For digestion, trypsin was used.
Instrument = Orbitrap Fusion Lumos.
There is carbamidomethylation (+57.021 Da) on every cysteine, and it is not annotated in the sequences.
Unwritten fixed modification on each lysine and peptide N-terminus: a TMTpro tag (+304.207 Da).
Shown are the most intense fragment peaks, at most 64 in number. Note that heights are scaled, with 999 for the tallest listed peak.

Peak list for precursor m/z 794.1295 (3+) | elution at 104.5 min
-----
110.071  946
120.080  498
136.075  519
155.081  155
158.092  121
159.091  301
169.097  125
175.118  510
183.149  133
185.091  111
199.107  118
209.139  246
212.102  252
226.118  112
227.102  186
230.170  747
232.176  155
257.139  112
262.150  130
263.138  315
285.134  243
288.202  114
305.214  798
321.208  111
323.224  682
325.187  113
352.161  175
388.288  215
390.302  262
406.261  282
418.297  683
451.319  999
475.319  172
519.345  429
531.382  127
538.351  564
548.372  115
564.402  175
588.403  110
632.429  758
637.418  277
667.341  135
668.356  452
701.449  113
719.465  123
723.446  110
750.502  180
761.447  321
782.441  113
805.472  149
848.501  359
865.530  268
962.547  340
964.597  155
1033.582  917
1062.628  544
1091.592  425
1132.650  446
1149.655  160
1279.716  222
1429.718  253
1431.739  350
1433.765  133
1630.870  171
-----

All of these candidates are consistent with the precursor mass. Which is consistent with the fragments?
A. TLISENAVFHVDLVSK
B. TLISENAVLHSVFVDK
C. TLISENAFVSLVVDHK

Select A (TLISENAVFHVDLVSK).

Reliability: almost certain
Explained peaks: 110.07 Imm-H, 120.08 Imm-F, 257.14 internal-FH-CO, 285.13 internal-FH, 305.21 whole tag, 352.16 internal-HVD, 406.26 b1, 451.32 y1, 519.35 b2, 538.35 y2, 632.43 b3, 637.42 y3, 701.45 b4-H2O, 719.47 b4, 750.50 y4, 848.50 b5, 865.53 y5, 962.55 b6, 964.60 y6, 1033.58 b7, 1132.65 b8, 1279.72 b9, 1630.87 b12